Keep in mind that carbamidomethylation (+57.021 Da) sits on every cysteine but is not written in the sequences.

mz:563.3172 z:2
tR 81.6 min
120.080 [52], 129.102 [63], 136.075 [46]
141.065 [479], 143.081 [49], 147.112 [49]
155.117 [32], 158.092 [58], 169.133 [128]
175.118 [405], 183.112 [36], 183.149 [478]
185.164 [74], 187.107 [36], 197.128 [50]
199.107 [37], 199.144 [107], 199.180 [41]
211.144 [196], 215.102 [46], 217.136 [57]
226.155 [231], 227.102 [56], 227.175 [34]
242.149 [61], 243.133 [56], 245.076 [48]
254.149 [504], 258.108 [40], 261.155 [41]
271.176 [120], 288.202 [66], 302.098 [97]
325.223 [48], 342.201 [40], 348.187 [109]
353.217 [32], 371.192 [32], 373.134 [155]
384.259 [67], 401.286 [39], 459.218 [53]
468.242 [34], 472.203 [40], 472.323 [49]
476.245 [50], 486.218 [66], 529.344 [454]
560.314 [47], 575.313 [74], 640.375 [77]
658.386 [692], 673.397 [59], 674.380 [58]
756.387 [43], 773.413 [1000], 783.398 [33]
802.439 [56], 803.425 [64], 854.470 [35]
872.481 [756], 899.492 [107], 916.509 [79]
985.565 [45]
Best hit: (+26.02)-GGIVDEGALLR
Assignment confidence: 90%
Alternative assignments: none in contention
PTMs: an acetaldehyde adduct on the N-terminus
Calculated monoisotopic mass: 1124.6190 Da
Mass error: +0.8 ppm
Intensity explained: 70%
Cleavages seen: 9 of 10
Protein match: D-3-phosphoglycerate dehydrogenase (PHGDH, O43175)
Location: 237-247
Neutral mass: 1124.620 Da
Order not shown by the fragments: G1-G2
Peaks accounted for: y1 175.118, y2 288.202, y3 401.286, y4 472.323, y5 529.344, y6 658.386, y7 773.413, y8 872.481, y9 985.565, b2 141.065, b3 254.149, b4 353.217, b5 468.242, y1-NH3 158.092, y2-NH3 271.176, y3-NH3 384.259, y6-H2O 640.375, y7-NH3 756.387, y8-H2O 854.470, a3 226.155, a4 325.223, int VD-CO 187.107, int LL-CO 199.180, int VD 215.102, int LL 227.175, int GAL 242.149, int DE 245.076, int EGA 258.108, int DEG 302.098, int EGAL 371.192, int DEGA 373.134

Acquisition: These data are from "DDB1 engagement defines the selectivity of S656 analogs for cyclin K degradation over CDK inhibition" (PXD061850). The sample was obtained from Homo sapiens. Sample details: strain: OCI-AML5; material: cells. Enzyme: trypsin. Acquisition details: instrument Q Exactive HF, fragmentation HCD.